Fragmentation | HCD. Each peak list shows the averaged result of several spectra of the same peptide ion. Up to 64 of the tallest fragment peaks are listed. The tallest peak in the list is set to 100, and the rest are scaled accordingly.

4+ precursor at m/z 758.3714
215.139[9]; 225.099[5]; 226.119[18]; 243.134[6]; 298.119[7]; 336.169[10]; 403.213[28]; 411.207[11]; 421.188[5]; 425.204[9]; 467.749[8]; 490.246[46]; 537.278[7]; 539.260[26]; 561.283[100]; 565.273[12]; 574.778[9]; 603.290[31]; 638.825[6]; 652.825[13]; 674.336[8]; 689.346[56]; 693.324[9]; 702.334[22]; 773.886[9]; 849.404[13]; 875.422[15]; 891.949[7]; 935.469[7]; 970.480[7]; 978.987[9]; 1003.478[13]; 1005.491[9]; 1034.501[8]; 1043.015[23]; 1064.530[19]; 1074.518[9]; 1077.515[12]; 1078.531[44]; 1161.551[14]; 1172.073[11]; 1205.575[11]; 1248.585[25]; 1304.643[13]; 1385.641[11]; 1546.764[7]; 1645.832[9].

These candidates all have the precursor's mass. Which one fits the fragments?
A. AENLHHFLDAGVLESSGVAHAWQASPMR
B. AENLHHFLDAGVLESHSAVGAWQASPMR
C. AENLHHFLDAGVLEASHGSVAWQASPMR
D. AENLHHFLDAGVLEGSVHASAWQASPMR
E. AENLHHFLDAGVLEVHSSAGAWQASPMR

E = AENLHHFLDAGVLEVHSSAGAWQASPMR.

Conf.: 99%
Peak labels:
m/z 215.139: int(LE-CO)
m/z 225.099: int(HS)
m/z 243.134: int(LE)
m/z 336.169: y6-H2O²⁺
m/z 403.213: y3
m/z 425.204: b7²⁺
m/z 490.246: y4
m/z 537.278: a5
m/z 539.260: b9²⁺
m/z 561.283: y5
m/z 565.273: b5
m/z 574.778: b10²⁺
m/z 603.290: b11²⁺
m/z 652.825: b12²⁺
m/z 674.336: a6
m/z 689.346: y6
m/z 693.324: y13²⁺
m/z 702.334: b6
m/z 773.886: b14²⁺
m/z 849.404: b7
m/z 875.422: y7
m/z 891.949: b16²⁺
m/z 935.469: b17²⁺
m/z 970.480: b18-NH3²⁺
m/z 978.987: b18²⁺
m/z 1003.478: y9
m/z 1005.491: b19-H2O²⁺
m/z 1034.501: b20-NH3²⁺
m/z 1043.015: b20²⁺
m/z 1074.518: y10
m/z 1077.515: b9
m/z 1078.531: b21²⁺
m/z 1161.551: y11
m/z 1205.575: b11
m/z 1248.585: y12
m/z 1304.643: b12
m/z 1385.641: y13
m/z 1546.764: b14
m/z 1645.832: b15